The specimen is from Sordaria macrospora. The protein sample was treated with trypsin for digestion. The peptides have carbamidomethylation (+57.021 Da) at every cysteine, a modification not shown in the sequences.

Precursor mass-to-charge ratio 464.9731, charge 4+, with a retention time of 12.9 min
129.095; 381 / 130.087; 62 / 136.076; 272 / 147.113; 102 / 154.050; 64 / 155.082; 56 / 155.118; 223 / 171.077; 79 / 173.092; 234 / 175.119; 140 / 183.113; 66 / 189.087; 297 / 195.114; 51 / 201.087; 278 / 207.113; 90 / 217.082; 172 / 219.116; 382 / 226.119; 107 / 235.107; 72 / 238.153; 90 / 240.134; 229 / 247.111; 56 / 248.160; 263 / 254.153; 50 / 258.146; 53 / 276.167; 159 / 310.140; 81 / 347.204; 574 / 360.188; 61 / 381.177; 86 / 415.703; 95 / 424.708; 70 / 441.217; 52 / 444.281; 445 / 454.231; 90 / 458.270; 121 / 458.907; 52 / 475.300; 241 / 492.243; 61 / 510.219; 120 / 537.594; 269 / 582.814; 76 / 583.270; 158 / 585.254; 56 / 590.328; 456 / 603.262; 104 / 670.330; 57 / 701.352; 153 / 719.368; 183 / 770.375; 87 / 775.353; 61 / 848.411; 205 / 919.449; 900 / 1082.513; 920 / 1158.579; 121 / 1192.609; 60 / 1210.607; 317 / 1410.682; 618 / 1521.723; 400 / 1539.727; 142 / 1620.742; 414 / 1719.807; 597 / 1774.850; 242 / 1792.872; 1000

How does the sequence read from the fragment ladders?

Converting the precursor at m/z 464.9731 (4+) to neutral mass gives 1855.863 Da.

The y series goes from the C-terminus, and its starting value is water plus a proton (19.018):
y1 175.119: +156.101 = R
y2 276.167: +101.048 = T
y3 347.204: +71.037 = A
y4 475.300: +128.096 = K
y5 590.328: +115.028 = D
y6 719.368: +129.040 = E
y7 848.411: +129.043 = E
y8 919.449: +71.038 = A
y9 1082.513: +163.064 = Y
y10 1210.607: +128.094 = K
y12 1410.682: +200.075 = possibly A + E
y13 1539.727: +129.045 = E
Remainder from the last y ion to MH+: 317.14 = unidentified residues

Reading, N- to C-terminus: [317.14 Da]E[200.075 Da]KYAEEDKATR (unresolved stretches are given as masses).

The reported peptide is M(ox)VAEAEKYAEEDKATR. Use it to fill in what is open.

317.14 Da is M(ox)VA, whose residues add up to 317.141.
200.075 Da is AE, whose residues add up to 200.080.
Peptide mass: 1855.862 Da (calculated).

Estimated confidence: high
Peak annotations: immonium Y = 136.076 | internal AT-H2O = 155.082 | internal AT = 173.092 | y1 = 175.119 | b2-CH4SO = 183.113 | internal AE = 201.087 | internal YA-CO = 207.113 | a2 = 219.116 | internal YA = 235.107 | y4 2+ = 238.153 | internal EK-H2O = 240.134 | b2 = 247.111 | internal EK = 258.146 | y2 = 276.167 | y3 = 347.204 | y6 2+ = 360.188 | y7-H2O 2+ = 415.703 | y7 2+ = 424.708 | b5-CH4SO = 454.231 | y4-NH3 = 458.270 | y4 = 475.300 | internal AEKY = 492.243 | y14 3+ = 537.594 | b6-CH4SO = 583.270 | y5 = 590.328 | y11 2+ = 670.330 | y6-H2O = 701.352 | y6 = 719.368 | y13 2+ = 770.375 | y7 = 848.411 | y8 = 919.449 | y9 = 1082.513 | y10 = 1210.607 | y12 = 1410.682 | y13-H2O = 1521.723 | y13 = 1539.727